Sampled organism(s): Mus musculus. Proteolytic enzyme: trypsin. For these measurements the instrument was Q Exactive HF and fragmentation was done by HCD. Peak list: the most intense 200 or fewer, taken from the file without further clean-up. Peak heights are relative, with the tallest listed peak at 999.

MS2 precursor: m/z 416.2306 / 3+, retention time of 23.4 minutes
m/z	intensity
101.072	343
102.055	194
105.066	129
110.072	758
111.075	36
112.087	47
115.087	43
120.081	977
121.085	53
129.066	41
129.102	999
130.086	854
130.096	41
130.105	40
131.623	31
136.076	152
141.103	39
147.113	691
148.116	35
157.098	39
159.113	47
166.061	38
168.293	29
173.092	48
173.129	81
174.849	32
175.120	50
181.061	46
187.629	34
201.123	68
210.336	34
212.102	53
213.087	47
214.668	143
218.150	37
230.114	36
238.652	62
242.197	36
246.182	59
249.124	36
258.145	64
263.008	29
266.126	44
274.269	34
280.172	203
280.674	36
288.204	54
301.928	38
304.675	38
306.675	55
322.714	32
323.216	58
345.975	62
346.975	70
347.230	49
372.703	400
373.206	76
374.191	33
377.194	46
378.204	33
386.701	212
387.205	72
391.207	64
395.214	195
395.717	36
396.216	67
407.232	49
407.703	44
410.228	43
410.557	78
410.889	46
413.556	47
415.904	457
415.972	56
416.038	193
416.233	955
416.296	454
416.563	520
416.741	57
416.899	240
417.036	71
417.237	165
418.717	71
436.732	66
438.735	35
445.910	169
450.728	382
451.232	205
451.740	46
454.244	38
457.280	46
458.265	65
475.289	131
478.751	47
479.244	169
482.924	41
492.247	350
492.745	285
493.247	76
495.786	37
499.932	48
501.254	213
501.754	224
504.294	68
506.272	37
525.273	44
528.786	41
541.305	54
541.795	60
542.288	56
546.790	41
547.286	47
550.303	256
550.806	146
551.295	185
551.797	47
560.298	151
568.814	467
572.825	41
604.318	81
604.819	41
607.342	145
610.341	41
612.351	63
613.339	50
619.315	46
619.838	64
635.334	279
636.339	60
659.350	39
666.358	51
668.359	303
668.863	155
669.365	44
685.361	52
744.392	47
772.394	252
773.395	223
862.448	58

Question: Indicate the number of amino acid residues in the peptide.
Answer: It contains 10 residues.

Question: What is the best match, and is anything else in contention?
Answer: {"FSRIMHQTVK": 0.99}

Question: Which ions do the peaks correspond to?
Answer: 101.072 is immonium Q | 110.072 is immonium H | 111.075 is immonium H iso1 | 112.087 is immonium R-17 | 120.081 is immonium F | 121.085 is immonium F iso1 | 129.102 is y1-18 | 130.086 is y1-17 | 130.105 is y1-18 iso1 | 147.113 is y1 | 148.116 is y1 iso1 | 173.129 is int(TV-28) | 201.123 is int(TV) | 212.102 is int(QT-18) | 230.114 is int(QT) | 246.182 is y2 | 266.126 is int(HQ) | 306.675 is y5^2 | 347.230 is y3 | 386.701 is b6^2 | 387.205 is b6^2 iso1 | 391.207 is b3 | 410.228 is precursor-18^3 | 410.557 is precursor-17^3 | 410.889 is precursor-17^3 iso1 | 416.233 is precursor^3 | 450.728 is b7^2 | 451.232 is b7^2 iso1 | 457.280 is y4-18 | 458.265 is y4-17 | 475.289 is y4 | 492.247 is b8-18^2 | 492.745 is b8-18^2 iso1 | 493.247 is b8-18^2 iso2 | 501.254 is b8^2 | 501.754 is b8^2 iso1 | 504.294 is b4 | 541.305 is y9-18^2 | 541.795 is y9-17^2 | 550.303 is y9^2 | 550.806 is y9^2 iso1 | 607.342 is a5 | 612.351 is y5 | 635.334 is b5 | 636.339 is b5 iso1 | 772.394 is b6 | 773.395 is b6 iso1

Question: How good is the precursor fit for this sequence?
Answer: Error in ppm: +3.8 (calculated m/z 416.2290).

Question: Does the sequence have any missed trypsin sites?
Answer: Cleavage did not occur after R3; the total is 1.

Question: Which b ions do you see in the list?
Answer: b3, b4, b5, b6, b7 and b8.